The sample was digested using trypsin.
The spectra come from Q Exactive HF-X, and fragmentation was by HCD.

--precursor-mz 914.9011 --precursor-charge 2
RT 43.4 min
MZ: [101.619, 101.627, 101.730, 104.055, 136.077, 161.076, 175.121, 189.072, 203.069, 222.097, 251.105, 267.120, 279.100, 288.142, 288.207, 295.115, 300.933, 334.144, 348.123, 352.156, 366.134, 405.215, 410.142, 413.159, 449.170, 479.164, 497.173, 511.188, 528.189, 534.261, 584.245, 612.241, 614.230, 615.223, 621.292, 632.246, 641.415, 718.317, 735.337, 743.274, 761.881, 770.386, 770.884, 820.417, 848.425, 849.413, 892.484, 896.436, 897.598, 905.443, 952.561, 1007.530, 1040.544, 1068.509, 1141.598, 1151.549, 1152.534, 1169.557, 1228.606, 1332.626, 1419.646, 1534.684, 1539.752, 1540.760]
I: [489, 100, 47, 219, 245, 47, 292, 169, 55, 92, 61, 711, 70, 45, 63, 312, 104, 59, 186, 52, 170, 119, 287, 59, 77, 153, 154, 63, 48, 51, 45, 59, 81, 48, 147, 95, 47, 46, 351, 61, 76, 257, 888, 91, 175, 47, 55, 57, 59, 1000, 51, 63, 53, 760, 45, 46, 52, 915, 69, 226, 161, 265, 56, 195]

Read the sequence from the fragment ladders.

With m/z 914.9011 and charge 2+, the precursor has a neutral mass of 1827.788 Da.

y ladder from the C-terminus, baseline water + proton = 19.018:
y1 175.121: +156.103 = R
y3 405.215: +230.094 = a gap that fits E + T, or M + V (order open)
y4 534.261: +129.046 = E
y5 621.292: +87.031 = S
y6 735.337: +114.045 = N
y7 848.425: +113.088 = L/I
y8 905.443: +57.018 = G
y9 1068.509: +163.066 = Y
y10 1169.557: +101.048 = T
y11 1332.626: +163.069 = Y
y12 1419.646: +87.020 = S
y13 1534.684: +115.038 = D
Last y ion to MH+: 294.11 = a gap that fits F + M(+15.99), or M + Y (order open)

For the b series, read from the N-terminus and start from a proton (1.007):
b2 295.115: +294.108 = a gap that fits F + M(+15.99), or M + Y (order open)
b3 410.142: +115.027 = D
b4 497.173: +87.031 = S

What the steps support is [294.108]DSYTYGLNSE[230.094]R; they leave the rest open. Any L could be I.

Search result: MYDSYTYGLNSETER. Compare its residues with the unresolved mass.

MY weighs 294.104, for the gap of 294.108.
TE weighs 230.090, for the gap of 230.094.
Its calculated mass is 1827.762 Da, and the precursor gives 1827.788.

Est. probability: 0.99
What each peak is: 905.44 y8; 1169.56 y10; 1068.51 y9; 267.12 a2; 735.34 y6; 295.12 b2; 175.12 y1; 410.14 b3; 1534.68 y13; 136.08 imm(Y); 1332.63 y11; 104.06 imm(M); 348.12 int. YDS-H2O; 848.43 y7; 366.13 int. YDS; 1419.65 y12; 497.17 b4; 479.16 b4-H2O; 621.29 y5; 405.22 y3; 279.10 int. YD; 251.11 int. SY; 743.27 b6-H2O; 334.14 int. SYT-H2O; 203.07 int. DS; 1152.53 y10-NH3; 352.16 int. SYT; 534.26 y4; 1151.55 y10-H2O